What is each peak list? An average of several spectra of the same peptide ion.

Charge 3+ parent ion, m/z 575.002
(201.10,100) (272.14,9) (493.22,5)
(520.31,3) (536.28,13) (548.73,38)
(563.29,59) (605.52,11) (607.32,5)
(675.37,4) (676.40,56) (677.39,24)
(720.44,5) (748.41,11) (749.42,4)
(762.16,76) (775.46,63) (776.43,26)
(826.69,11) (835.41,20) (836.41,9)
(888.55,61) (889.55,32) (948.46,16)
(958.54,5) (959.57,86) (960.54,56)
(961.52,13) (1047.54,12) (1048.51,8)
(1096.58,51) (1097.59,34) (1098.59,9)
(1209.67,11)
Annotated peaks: b2+ (201.10), b3+ (272.14), y9++ (548.73), y4+ (563.29), y10++ (605.52), y5+ (676.40), y5+ iso1 (677.39), y13++ (762.16), y6+ (775.46), y6+ iso1 (776.43), y14++ (826.69), b8+ (835.41), b8+ iso1 (836.41), y7+ (888.55), y7+ iso1 (889.55), b9+ (948.46), y8+ (959.57), y8+ iso1 (960.54), b10+ (1047.54), b10+ iso1 (1048.51), y9+ (1096.58), y9+ iso1 (1097.59), y10+ (1209.67)
Plausible peptides:
#1 AEAELLHAIVLLFQR (confidence 99%)
Modified residues: none
Formula: C80H131N21O21
Calculated mass: 1721.9828 Da
Share of listed intensity explained: 92%
Backbone bonds with an ion: 10 of 14
Stretches of unproven order: E4-L5, L12-R15

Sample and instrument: Species: Zea mays. Note that fragmentation was by HCD. Fragment tolerance: 0.5 m/z.